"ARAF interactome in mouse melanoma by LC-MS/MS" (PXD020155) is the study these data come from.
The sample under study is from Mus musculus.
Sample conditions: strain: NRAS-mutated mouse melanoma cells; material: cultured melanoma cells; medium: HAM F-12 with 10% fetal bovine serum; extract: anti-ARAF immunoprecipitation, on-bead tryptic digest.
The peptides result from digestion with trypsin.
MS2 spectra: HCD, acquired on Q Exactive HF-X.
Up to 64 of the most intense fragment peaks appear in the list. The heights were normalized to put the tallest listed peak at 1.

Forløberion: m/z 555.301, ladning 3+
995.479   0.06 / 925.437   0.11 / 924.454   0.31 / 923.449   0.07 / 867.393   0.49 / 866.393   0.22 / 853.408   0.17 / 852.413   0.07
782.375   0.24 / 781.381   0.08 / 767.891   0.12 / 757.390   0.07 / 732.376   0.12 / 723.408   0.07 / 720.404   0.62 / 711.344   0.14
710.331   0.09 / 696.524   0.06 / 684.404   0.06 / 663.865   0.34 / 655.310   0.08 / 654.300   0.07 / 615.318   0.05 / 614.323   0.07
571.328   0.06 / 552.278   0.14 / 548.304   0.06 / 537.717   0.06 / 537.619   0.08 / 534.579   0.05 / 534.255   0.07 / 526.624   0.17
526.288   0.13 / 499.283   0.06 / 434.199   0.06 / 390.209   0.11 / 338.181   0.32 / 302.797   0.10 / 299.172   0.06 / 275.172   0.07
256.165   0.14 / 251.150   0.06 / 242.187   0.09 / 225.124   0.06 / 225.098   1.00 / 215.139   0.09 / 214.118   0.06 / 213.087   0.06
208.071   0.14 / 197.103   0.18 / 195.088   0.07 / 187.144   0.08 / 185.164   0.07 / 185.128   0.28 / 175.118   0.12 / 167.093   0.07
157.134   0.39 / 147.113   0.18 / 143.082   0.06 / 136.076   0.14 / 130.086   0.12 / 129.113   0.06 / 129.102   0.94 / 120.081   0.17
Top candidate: SHLVDPQILRDQSR - 90%
Modified residues: none
Molecular formula: C70H118N24O23
Calculated mass: 1662.8802 Da
Share of listed intensity explained: 35%
Backbone bonds with an ion: 7 of 13
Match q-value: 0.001
Protein: Inactive tyrosine-protein kinase PEAK1 (Peak1, Q69Z38)
Protein positions: 1552-1565
Neutral mass: 1662.881 Da
Residues whose order the peaks leave open: P6-D11, Q12-S13
Fragment assignments: y1 = 175.118, y3 = 390.209, y10++ = 614.323, y11++ = 663.865, y12++ = 720.404, y13+++ = 526.288, b2 = 225.098, b3 = 338.181, b5 = 552.278, y6-NH3 = 757.390, y8-H2O++ = 499.283, y9-NH3++ = 548.304, b10-H2O++ = 571.328, a2 = 197.103, R immonium = 129.113, y13+++ M+1 = 526.624
Another precursor seems to contribute: ALAAAGYDVEK, charge 2, m/z 554.29; its peaks: y1 = 147.113, b2 = 185.128, b3 = 256.165, y6 = 710.331, y8 = 852.413, y9 = 923.449